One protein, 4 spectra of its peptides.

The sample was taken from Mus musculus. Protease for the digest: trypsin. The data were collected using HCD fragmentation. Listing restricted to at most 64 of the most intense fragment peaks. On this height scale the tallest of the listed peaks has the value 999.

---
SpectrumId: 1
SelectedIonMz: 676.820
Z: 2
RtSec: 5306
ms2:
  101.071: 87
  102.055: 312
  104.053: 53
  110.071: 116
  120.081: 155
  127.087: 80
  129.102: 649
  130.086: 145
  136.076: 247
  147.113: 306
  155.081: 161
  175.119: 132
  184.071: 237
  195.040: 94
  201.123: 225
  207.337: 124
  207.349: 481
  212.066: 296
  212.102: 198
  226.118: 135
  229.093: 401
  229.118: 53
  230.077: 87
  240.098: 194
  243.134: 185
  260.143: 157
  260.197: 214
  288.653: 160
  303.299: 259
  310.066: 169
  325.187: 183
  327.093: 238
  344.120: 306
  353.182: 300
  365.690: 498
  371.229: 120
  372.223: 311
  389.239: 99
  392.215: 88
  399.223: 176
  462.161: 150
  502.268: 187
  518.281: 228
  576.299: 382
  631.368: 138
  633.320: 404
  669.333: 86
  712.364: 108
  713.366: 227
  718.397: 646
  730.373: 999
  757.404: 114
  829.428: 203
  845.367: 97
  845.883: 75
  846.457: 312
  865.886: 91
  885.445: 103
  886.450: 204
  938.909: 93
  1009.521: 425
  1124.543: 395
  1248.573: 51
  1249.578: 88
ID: NNDYQSIEELK (99%)
Identified fragments: 101.071 imm. Q | 102.055 imm. E | 129.102 y1-H2O | 130.086 y1-NH3 | 136.076 imm. Y | 147.113 y1 | 212.066 b2-NH3 | 229.093 b2 | 260.197 y2 | 327.093 b3-NH3 | 344.120 b3 | 371.229 y3-H2O | 389.239 y3 | 518.281 y4 | 631.368 y5 | 718.397 y6 | 829.428 y7-NH3 | 846.457 y7 | 1009.521 y8 | 1124.543 y9

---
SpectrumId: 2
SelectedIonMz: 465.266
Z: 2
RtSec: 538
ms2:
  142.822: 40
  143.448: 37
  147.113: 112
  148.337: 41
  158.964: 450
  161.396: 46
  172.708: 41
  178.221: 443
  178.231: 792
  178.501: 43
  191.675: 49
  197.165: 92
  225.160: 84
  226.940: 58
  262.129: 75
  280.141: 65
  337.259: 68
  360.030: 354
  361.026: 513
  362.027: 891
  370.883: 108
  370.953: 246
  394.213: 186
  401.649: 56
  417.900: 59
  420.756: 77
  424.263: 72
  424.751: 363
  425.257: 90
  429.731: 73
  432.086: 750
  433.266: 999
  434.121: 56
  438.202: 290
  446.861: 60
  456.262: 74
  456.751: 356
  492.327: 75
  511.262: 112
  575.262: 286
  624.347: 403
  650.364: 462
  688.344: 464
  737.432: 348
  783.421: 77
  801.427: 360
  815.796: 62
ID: KLLHSGM[+15.9949]K (99%)
Identified fragments: 147.113 y1 | 225.160 b2-NH3 | 337.259 b3-H2O | 433.266 precursor-CH4SO²⁺ | 438.202 y4 | 456.262 precursor-H2O²⁺ | 456.751 precursor-NH3²⁺ | 492.327 b4 | 511.262 y5-CH4SO | 575.262 y5 | 624.347 y6-CH4SO | 688.344 y6 | 737.432 y7-CH4SO | 783.421 b7 | 801.427 y7

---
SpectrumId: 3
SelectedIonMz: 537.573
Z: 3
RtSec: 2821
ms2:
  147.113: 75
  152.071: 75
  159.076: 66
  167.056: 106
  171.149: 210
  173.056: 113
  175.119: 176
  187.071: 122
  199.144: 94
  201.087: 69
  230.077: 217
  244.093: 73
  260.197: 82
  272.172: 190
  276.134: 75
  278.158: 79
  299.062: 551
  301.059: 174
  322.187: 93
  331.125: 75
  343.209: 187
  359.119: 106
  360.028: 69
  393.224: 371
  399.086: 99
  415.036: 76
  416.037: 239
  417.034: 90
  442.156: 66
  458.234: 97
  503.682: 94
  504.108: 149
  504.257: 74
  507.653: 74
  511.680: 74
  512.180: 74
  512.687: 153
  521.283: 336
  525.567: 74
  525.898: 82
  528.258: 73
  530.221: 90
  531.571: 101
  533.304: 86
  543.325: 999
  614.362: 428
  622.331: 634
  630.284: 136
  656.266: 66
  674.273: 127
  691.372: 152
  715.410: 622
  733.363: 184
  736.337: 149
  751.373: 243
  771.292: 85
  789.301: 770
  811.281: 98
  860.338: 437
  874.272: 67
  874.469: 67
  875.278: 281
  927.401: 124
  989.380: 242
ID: EREDSGDAETQAFR (99%)
Identified fragments: 175.119 y1 | 244.093 internal GDA | 322.187 y2 | 331.125 internal SGDA | 393.224 y3 | 504.257 y4-NH3 | 521.283 y4 | 530.221 b4 | 531.571 precursor-H2O³⁺ | 622.331 y5 | 656.266 b6-H2O | 674.273 b6 | 733.363 y6-H2O | 751.373 y6 | 771.292 b7-H2O | 789.301 b7 | 860.338 b8 | 989.380 b9

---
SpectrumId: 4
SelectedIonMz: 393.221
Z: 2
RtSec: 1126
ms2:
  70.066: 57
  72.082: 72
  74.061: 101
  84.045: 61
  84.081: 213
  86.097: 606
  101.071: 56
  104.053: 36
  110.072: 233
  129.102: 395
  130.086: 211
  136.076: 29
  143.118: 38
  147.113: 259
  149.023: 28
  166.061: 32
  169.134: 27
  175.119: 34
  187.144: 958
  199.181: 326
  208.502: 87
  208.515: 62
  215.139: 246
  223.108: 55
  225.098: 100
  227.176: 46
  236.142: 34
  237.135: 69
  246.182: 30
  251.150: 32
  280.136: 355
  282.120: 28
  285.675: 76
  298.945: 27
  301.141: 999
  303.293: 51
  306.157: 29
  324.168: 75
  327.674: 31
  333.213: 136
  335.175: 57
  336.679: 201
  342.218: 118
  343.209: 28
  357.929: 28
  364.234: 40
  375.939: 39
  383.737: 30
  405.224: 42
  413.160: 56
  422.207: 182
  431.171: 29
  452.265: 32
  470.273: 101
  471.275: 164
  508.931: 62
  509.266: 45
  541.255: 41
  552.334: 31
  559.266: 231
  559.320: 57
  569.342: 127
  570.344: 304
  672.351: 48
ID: LLHSGMK (99%)
Identified fragments: 84.081 imm. K-NH3 | 86.097 imm. L/I | 104.053 imm. M | 110.072 imm. H | 129.102 y1-H2O | 130.086 y1-NH3 | 147.113 y1 | 199.181 a2 | 227.176 b2 | 280.136 y5²⁺ | 282.120 internal HSG | 327.674 y6-H2O²⁺ | 335.175 y3 | 336.679 y6²⁺ | 364.234 b3 | 413.160 internal HSGM | 422.207 y4 | 541.255 y5-H2O | 559.266 y5 | 672.351 y6

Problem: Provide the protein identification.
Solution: Bromodomain-containing protein 7 (Brd7, O88665).

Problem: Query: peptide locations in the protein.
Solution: NNDYQSIEELK (187-197), KLLHSGMK (223-230), LLHSGMK (224-230), EREDSGDAETQAFR (275-288).

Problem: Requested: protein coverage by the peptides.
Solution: 33 of 651 residues covered (5%).